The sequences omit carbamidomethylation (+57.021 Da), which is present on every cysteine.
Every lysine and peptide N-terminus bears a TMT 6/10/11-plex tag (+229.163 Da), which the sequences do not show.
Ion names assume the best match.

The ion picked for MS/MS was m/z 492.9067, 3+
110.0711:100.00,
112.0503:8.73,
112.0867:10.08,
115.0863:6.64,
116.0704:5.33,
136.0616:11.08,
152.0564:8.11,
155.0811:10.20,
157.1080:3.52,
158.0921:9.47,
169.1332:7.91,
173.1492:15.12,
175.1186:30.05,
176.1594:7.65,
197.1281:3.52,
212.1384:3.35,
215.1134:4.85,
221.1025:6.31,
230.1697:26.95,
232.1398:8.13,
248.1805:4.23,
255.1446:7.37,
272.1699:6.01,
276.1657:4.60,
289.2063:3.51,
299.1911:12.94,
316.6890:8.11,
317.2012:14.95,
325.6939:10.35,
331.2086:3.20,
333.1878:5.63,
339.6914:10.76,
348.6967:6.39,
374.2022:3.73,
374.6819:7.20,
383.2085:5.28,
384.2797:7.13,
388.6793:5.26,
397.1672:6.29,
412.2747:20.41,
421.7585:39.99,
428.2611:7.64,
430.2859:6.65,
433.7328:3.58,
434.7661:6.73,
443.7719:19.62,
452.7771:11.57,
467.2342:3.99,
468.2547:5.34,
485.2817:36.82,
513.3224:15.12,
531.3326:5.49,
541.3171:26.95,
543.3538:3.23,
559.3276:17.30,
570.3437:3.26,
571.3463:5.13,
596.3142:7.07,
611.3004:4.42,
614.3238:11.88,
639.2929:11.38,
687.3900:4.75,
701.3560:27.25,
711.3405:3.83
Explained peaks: {"y1 +R": 175.1186, "y2 +G": 232.1398, "y3 +V": 331.2086, "y4 +P": 428.2611, "y5 +G": 485.2817, "y6 +E": 614.3238, "y7 +S": 701.3560, "b1 +S[+79.9663]": 397.1672, "b3 +LE": 639.2929, "b4^2 +H": 388.6793, "y1-H2O": 157.1080, "y1-NH3": 158.0921, "y2-NH3": 215.1134, "y5-NH3": 468.2547, "y6-H2O": 596.3142, "b2-H3PO4": 412.2747, "b3-H3PO4": 541.3171, "b4-H3PO4^2": 339.6914, "b5-H3PO4^2": 383.2085, "a3": 611.3004, "int(GP)": 155.0811, "int(PV-CO)": 169.1332, "int(PV)": 197.1281, "H immonium": 110.0711, "R-NH3 immonium": 112.0867, "cleaved tag": 230.1697}
Peptide matches:
  S[+79.9663]LEHSEGPVGR [0.99]
PTMs: phosphorylation on S1
Formula: C56[13C]4H99N17[15N]O23P
Calculated monoisotopic mass: 1475.6973 Da
Mass error: +0.7 ppm
Share of listed intensity explained: 55%
Bonds covered: 9 of 10
Species: Homo sapiens
Order not fixed by the main ion series: L2-E3

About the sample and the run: Sample: Homo sapiens. Cell lysates digested, labelled with tandem mass tags, phosphopeptides enriched by immobilized metal affinity chromatography (stepwise elution fractions); LC-MS/MS on a Q Exactive with MS2-based TMT quantitation. Proteolytic enzyme: trypsin. The instrument in this experiment was Q Exactive.